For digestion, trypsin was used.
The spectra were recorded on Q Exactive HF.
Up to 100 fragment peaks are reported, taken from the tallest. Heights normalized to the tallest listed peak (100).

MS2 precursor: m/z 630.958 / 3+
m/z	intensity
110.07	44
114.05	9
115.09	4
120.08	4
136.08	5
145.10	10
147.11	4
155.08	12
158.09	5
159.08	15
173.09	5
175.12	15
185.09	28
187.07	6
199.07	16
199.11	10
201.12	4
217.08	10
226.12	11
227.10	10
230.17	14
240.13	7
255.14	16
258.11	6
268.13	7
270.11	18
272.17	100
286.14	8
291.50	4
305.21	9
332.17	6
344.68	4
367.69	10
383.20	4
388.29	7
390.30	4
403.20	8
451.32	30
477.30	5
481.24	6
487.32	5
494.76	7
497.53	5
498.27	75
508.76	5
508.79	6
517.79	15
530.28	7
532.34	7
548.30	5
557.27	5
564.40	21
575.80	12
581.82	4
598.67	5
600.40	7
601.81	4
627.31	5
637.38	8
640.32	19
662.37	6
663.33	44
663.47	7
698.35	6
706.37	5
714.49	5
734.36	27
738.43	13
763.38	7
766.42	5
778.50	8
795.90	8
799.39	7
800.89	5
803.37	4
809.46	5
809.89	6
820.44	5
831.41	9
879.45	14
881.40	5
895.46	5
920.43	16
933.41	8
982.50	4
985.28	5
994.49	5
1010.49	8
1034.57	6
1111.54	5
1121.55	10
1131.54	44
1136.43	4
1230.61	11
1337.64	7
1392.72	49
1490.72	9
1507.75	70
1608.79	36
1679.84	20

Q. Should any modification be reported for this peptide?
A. Yes, record acetylation on the N-terminus and phosphorylation on S9.

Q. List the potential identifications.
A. {"(ac)-AATDLERIS(ph)NAEPEPR": "99%"}

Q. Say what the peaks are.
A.
114.05,b1
145.10,int. AT-28
155.08,int. AT-18
158.09,y1-17
173.09,int. AT
175.12,y1
185.09,b2
199.07,int. TD-18
199.11,int. EP-28
217.08,int. TD
227.10,int. EP
255.14,y2-17
268.13,b3-18
272.17,y2
286.14,b3
383.20,y3-18
481.24,y4-17
498.27,y4
575.80,y10-98^2
627.31,y5
640.32,y11-98^2
698.35,y6
799.39,b7
803.37,y13^2
809.89,b15-98^2
881.40,y8-98
994.49,y9-98
1392.72,y12-98
1507.75,y13-98
1608.79,y14-98
1679.84,y15-98

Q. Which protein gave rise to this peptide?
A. Septin-8 (Septin8, B0BNF1), residues 2 to 17.